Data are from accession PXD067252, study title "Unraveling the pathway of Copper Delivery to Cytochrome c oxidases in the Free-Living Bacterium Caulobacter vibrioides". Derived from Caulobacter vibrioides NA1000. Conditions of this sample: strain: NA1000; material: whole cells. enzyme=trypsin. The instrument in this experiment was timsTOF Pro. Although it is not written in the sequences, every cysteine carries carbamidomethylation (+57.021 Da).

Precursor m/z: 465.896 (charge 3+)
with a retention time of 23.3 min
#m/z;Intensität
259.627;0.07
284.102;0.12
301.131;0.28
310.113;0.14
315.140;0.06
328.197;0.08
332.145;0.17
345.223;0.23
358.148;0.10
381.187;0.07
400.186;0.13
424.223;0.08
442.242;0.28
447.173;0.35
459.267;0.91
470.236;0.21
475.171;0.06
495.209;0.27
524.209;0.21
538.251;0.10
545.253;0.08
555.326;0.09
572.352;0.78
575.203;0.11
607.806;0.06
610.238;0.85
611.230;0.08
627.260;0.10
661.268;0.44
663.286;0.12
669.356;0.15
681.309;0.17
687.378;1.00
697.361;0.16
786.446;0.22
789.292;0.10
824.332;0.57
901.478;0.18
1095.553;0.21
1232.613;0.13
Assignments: 345.223 -> y3 +GLR | 459.267 -> y4 +N | 572.352 -> y5 +L | 687.378 -> y6 +D | 786.446 -> y7 +V | 901.478 -> y8 +D | 1095.553 -> y10 +GH | 1232.613 -> y11 +H | 301.131 -> b2 +YH | 358.148 -> b3 +G | 495.209 -> b4 +H | 610.238 -> b5 +D | 824.332 -> b7 +VD | 328.197 -> y3-NH3 | 442.242 -> y4-NH3 | 555.326 -> y5-NH3 | 607.806 -> y11-H2O^2 | 310.113 -> internal GHD | 332.145 -> internal HGH | 447.173 -> internal HGHD
Proposed peptide: YHGHDVDLNGLR
Probability: 0.99
Runners-up: none found
Mods: none | Chemical formula: C60H90N20O19 | Monoisotopic mass: 1394.6691 Da | Source protein: Type I secretion protein CdzA, transmembrane ATPase/peptidase (cdzA, A0A0H3C646) | Protein positions: 50-61 | Taxon: Caulobacter vibrioides | Observed mass: 1394.666 Da | Residues the ladder does not order: G10-R12